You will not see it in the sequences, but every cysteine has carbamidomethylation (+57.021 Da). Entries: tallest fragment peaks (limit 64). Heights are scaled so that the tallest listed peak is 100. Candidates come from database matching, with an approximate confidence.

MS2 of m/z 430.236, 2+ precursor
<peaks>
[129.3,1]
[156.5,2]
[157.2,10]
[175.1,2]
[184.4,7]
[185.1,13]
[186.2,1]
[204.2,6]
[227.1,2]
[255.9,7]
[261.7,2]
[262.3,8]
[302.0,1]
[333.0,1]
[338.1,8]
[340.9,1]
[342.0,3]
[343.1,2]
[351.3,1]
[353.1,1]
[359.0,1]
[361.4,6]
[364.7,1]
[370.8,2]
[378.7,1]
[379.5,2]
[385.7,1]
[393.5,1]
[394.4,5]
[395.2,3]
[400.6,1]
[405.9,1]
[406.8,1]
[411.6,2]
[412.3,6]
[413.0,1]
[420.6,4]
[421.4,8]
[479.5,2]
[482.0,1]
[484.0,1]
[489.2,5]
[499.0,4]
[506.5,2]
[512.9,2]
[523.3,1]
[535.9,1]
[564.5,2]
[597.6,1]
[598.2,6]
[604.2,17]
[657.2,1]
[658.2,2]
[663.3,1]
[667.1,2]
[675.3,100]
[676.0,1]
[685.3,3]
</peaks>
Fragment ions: y(1) (175.1) | y(2) (262.3) | y(4) (489.2) | y(5) (604.2) | y(6) (675.3) | y(6)++ (338.1) | b(2) (185.1) | b(6) (598.2) | b(7) (685.3) | a(2) or y(1)-H2O (157.2)
Top hit: AIAN(deam)INSR
Assignment confidence: high, 98%
Could also be: n/a
Chemical formula: C35H62N12O13 | Share of listed intensity explained: 60% | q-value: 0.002 | Protein: IclR family transcriptional regulator (C8U37_10587, A0A2T5IN09) | Residues: 126-133 | Organism: Trichococcus patagoniensis | Observed mass: 858.457 Da | Stretches of unproven order: A1-I2, I5-N6

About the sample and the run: The sample material stems from Trichococcus patagoniensis. Experimental condition: strain: DSM 18806T; material: cells; treatment: growth at 0 °C; extract: French press lysate, in-gel tryptic digest; fraction: gel slice a. Proteolysis: trypsin. Run on LTQ Orbitrap, fragmented with CID. Fragment m/z values are accurate only to about 0.5.